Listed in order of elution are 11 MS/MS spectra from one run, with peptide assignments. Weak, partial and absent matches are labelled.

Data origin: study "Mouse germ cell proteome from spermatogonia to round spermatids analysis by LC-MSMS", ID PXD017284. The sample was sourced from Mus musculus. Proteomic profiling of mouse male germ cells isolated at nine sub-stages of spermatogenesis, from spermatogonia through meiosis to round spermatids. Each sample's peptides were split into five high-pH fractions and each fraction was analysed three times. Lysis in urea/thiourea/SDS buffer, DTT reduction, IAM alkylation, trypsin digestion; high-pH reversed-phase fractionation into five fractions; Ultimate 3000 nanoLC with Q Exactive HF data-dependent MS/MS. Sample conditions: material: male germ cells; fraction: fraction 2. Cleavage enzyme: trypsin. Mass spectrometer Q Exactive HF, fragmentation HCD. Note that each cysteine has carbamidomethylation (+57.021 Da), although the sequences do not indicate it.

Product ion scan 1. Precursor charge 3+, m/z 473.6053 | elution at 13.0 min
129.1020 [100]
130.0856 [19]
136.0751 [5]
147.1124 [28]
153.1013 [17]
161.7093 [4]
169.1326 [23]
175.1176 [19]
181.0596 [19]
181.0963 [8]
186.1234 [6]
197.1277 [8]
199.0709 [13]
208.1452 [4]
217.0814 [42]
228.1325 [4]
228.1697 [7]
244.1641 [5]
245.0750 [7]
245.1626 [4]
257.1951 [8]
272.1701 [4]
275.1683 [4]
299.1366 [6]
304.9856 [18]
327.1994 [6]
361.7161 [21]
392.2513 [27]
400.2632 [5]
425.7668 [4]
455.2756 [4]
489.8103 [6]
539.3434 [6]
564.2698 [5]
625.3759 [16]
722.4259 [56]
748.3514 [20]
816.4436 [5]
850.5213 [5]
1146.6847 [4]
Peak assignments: 175.1176 y(1) | 217.0814 a(2) | 245.0750 b(2) | 272.1701 y(2) | 361.7161 y(6)++ | 392.2513 y(10)+++ | 400.2632 y(3) | 425.7668 y(7)++ | 489.8103 y(8)++ | 539.3434 y(9)++ | 625.3759 y(5) | 722.4259 y(6) | 850.5213 y(7)
Proposed sequence: DEPVKKPPQKPR - very strong, 99%
Modifications: none; Monoisotopic mass: 1417.8041 Da; Error: -7.1 ppm; Cleavages seen: 9 of 11; Observed mass: 1417.794 Da

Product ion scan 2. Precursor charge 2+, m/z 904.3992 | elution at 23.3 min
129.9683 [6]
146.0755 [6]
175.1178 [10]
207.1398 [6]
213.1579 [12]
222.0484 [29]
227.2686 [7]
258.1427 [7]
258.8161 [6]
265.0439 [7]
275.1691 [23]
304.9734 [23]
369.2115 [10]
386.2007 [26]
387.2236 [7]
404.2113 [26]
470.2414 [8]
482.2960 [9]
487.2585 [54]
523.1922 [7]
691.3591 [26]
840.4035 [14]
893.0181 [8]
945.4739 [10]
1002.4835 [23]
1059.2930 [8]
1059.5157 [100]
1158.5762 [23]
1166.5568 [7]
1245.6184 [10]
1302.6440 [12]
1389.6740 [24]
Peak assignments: 175.1178 y(1) | 258.1427 int. GSL | 470.2414 y(4)-NH3 | 487.2585 y(4) | 945.4739 y(10) | 1002.4835 y(11) | 1059.5157 y(12) | 1158.5762 y(13) | 1245.6184 y(14) | 1302.6440 y(15) | 1389.6740 y(16)
Proposed sequence: GGGSCSGSVGGGGSGSLPSQR - strong, 90%
Modifications: only the fixed ones; Monoisotopic mass: 1806.7915 Da; Error: -4.2 ppm; Cleavages seen: 9 of 20; Observed mass: 1806.784 Da

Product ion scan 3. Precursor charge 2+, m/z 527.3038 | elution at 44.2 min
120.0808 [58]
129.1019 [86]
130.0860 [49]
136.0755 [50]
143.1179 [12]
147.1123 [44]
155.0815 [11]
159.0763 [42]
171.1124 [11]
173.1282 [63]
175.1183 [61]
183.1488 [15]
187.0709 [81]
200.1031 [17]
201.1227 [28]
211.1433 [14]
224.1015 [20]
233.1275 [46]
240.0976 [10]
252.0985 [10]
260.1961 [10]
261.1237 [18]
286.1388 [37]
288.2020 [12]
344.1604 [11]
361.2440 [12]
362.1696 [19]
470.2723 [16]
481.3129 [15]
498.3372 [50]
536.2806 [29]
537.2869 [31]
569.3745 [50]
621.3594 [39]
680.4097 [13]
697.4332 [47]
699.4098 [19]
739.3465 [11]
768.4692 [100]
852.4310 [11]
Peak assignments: 159.0763 a(2) | 175.1183 y(1) | 187.0709 b(2) | 286.1388 b(3) | 288.2020 y(2) | 481.3129 y(4)-NH3 | 498.3372 y(4) | 569.3745 y(5) | 680.4097 y(6)-NH3 | 697.4332 y(6) | 768.4692 y(7)
Proposed sequence: DAVAQAPLLR - very strong, 99%
Modifications: none; Monoisotopic mass: 1052.5978 Da; Error: -4.5 ppm; Cleavages seen: 7 of 9; Observed mass: 1052.593 Da

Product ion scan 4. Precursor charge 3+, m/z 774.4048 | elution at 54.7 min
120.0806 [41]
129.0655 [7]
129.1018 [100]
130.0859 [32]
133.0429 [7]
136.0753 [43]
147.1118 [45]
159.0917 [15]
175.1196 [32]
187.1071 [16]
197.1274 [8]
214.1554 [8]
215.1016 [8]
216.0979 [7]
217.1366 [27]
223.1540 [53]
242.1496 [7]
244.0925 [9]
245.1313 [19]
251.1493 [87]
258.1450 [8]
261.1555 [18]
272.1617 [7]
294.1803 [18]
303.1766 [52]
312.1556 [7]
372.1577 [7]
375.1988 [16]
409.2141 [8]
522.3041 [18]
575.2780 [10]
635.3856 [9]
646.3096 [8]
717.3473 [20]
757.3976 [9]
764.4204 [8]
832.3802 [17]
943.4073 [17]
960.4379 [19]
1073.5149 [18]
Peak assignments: 129.1018 y(1)-H2O | 130.0859 y(1)-NH3 | 147.1118 y(1) | 214.1554 int. QL-CO | 216.0979 int. DQ-CO | 223.1540 a(2) | 242.1496 int. QL | 244.0925 int. DQ | 251.1493 b(2) | 258.1450 int. EK | 261.1555 y(2) | 272.1617 int. LSA | 375.1988 y(3) | 409.2141 b(4) | 522.3041 b(5) | 575.2780 y(5) | 635.3856 b(6) | 646.3096 y(6) | 717.3473 y(7) | 764.4204 b(7) | 832.3802 y(8) | 943.4073 y(9)-NH3 | 960.4379 y(9) | 1073.5149 y(10)
Proposed sequence: HLSAILEKDQLIQDAAAENNK - very strong, 99%
Modifications: none; Monoisotopic mass: 2320.2023 Da; Error: -4.2 ppm; Cleavages seen: 14 of 20; Observed mass: 2320.193 Da

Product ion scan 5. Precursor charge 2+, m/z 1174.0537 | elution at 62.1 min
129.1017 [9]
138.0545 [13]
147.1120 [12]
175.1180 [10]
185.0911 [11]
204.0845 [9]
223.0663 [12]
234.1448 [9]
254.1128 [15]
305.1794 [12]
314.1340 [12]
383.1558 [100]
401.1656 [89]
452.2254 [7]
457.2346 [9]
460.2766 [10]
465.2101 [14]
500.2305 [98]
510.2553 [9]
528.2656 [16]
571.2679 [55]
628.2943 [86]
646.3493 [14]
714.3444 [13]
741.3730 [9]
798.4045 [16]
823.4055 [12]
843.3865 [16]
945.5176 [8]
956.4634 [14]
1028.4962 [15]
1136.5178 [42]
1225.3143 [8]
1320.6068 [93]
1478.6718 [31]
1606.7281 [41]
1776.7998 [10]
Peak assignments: 129.1017 y(1)-H2O | 147.1120 y(1) | 185.0911 b(2) | 234.1448 y(2) | 254.1128 b(3)-H2O | 305.1794 y(3) | 314.1340 int. PSE | 383.1558 b(4)-H2O | 401.1656 b(4) | 465.2101 y(4) | 500.2305 b(5) | 571.2679 b(6) | 628.2943 b(7) | 741.3730 b(8) | 798.4045 b(9) | 823.4055 y(8) | 1136.5178 y(11) | 1320.6068 y(13) | 1478.6718 y(15) | 1606.7281 y(17)
Proposed sequence: (ac)-AASEVAGLGAGTPSPSESSALCASK - very strong, 99%
Modifications: acetylation on the N-terminus; Monoisotopic mass: 2346.1009 Da; Error: -3.4 ppm; Cleavages seen: 15 of 24; Observed mass: 2346.093 Da

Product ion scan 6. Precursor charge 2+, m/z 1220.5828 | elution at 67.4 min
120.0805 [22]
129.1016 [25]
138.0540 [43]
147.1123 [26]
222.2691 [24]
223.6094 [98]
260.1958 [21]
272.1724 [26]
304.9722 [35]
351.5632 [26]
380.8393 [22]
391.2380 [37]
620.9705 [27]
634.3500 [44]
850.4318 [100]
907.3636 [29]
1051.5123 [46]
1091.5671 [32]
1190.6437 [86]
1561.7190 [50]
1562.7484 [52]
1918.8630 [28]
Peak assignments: 120.0805 imm. F | 129.1016 y(1)-H2O | 147.1123 y(1) | 260.1958 y(2) | 391.2380 y(3) | 634.3500 y(6) | 850.4318 y(8) | 907.3636 b(9) | 1091.5671 y(10) | 1190.6437 y(11)
Proposed sequence: GFSSGDLNEQSQVQLSEGSVMLK - strong, 90%
Modifications: none; Monoisotopic mass: 2439.1588 Da; Error: -3.2 ppm; Cleavages seen: 8 of 22; Observed mass: 2439.151 Da

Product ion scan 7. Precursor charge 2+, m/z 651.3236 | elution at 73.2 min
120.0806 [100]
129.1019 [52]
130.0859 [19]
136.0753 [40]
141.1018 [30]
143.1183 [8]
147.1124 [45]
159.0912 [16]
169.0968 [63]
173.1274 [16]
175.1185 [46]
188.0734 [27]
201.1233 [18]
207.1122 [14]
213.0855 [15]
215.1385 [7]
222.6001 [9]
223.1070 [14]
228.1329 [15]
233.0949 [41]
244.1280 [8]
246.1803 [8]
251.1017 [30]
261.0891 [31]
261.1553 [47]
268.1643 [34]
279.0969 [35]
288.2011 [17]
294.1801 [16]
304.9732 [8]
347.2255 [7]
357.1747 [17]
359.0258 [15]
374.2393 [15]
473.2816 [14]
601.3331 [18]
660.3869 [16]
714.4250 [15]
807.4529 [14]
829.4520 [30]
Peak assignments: 120.0806 imm. F | 129.1019 y(1)-H2O | 130.0859 y(1)-NH3 | 147.1124 y(1) | 233.0949 a(2) | 246.1803 y(2) | 261.0891 b(2) | 347.2255 y(3) | 660.3869 y(6) | 807.4529 y(7)
Proposed sequence: MESFFLAETVK - very strong, 99%
Modifications: none; Monoisotopic mass: 1300.6373 Da; Error: -3.6 ppm; Cleavages seen: 6 of 10; Observed mass: 1300.633 Da

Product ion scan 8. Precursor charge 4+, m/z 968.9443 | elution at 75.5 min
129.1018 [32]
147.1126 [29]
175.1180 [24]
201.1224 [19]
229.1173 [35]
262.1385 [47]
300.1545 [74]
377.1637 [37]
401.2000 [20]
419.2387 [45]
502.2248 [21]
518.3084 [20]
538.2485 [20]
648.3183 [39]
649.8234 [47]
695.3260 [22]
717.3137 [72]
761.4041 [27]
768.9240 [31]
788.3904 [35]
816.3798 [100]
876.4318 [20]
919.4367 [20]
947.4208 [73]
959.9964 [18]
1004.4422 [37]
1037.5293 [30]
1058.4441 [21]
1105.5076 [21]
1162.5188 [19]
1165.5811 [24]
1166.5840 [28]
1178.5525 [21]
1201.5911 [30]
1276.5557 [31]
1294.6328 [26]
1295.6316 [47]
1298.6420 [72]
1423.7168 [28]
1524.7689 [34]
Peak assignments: 129.1018 y(1)-H2O | 147.1126 y(1) | 201.1224 int. LS | 262.1385 y(2) | 377.1637 y(3) | 502.2248 b(4) | 538.2485 int. PPDLD | 648.3183 y(6) | 649.8234 y(12)++ | 695.3260 b(13)++ | 717.3137 b(6) | 761.4041 y(7) | 788.3904 a(7) | 816.3798 b(7) | 876.4318 y(8) | 947.4208 b(8) | 1004.4422 b(9) | 1105.5076 b(10) | 1162.5188 b(11) | 1178.5525 y(22)++ | 1201.5911 y(11) | 1276.5557 b(12) | 1298.6420 y(12)
Proposed sequence: SREESQVMGTGNLQSTMLEGHGMNPPDLDLSAIDDK - very strong, 99%
Modifications: none; Monoisotopic mass: 3871.7663 Da; Error: -4.7 ppm; Cleavages seen: 18 of 35; Observed mass: 3871.748 Da
Probable co-eluting peptide: VEALTKEELEFEVPFR [z=2] - 175.1180 y(1) | 229.1173 b(2) | 300.1545 b(3) | 419.2387 y(3) | 518.3084 y(4) | 1165.5811 y(9) | 1294.6328 y(10)

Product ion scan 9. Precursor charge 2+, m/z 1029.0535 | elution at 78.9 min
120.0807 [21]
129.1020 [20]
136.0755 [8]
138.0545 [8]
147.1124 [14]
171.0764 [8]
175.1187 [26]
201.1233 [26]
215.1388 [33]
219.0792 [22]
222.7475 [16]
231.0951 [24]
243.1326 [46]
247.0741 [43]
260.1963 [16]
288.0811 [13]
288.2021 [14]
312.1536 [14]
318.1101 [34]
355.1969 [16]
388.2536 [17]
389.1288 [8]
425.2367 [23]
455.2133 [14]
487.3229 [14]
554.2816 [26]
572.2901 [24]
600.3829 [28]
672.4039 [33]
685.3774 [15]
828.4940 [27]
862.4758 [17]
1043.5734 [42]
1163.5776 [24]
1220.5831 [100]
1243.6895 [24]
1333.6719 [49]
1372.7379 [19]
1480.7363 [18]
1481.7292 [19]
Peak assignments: 129.1020 y(1)-H2O | 147.1124 y(1) | 215.1388 a(2) | 243.1326 b(2) | 260.1963 y(2) | 388.2536 y(3) | 425.2367 b(4)-H2O | 487.3229 y(4) | 554.2816 b(5)-H2O | 572.2901 b(5) | 672.4039 y(6) | 685.3774 b(6) | 828.4940 y(8) | 1043.5734 y(10) | 1243.6895 y(12) | 1372.7379 y(13)
Proposed sequence: EIVTEIESISQGVGQVQLK - very strong, 99%
Modifications: none; Monoisotopic mass: 2056.1052 Da; Error: -6.2 ppm; Cleavages seen: 11 of 18; Observed mass: 2056.092 Da

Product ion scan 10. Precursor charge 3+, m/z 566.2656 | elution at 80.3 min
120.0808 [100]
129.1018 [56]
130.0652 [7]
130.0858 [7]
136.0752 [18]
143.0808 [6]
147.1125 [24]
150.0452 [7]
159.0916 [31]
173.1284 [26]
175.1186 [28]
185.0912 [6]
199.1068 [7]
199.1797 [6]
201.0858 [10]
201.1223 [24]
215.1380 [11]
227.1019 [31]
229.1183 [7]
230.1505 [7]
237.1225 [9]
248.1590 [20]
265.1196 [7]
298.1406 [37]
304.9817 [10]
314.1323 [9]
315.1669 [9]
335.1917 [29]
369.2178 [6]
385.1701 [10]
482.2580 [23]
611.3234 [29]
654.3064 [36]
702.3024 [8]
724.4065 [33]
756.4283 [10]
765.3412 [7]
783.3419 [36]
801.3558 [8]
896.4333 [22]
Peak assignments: 120.0808 imm. F | 129.1018 y(1)-H2O | 130.0858 y(1)-NH3 | 147.1125 y(1) | 159.0916 imm. W | 185.0912 int. SP | 199.1068 int. PE-CO | 201.0858 int. EA | 227.1019 int. PE | 230.1505 y(2)-H2O | 248.1590 y(2) | 298.1406 int. PEA | 314.1323 int. SPE | 335.1917 y(3) | 385.1701 int. SPEA | 482.2580 y(4) | 654.3064 y(6) | 765.3412 y(7)-H2O | 783.3419 y(7) | 801.3558 b(7) | 896.4333 y(8)
Proposed sequence: WMSPEAVLEGDFSTK - very strong, 99%
Modifications: none; Monoisotopic mass: 1695.7814 Da; Error: -3.8 ppm; Cleavages seen: 7 of 14; Observed mass: 1695.775 Da

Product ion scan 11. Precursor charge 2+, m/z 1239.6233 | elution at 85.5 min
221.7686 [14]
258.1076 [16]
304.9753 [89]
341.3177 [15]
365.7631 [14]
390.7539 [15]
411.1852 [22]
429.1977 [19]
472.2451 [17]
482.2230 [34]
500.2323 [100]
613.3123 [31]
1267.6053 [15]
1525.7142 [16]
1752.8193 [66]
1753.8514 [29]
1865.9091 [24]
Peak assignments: 411.1852 b(4)-H2O | 429.1977 b(4) | 482.2230 b(5)-H2O | 500.2323 b(5) | 613.3123 b(6) | 1267.6053 y(10) | 1525.7142 y(12) | 1752.8193 y(15) | 1865.9091 y(16)
Proposed sequence: EGEIAILGGIEEESDKLWNFTK - weak, 60%
Observed mass: 2477.232 Da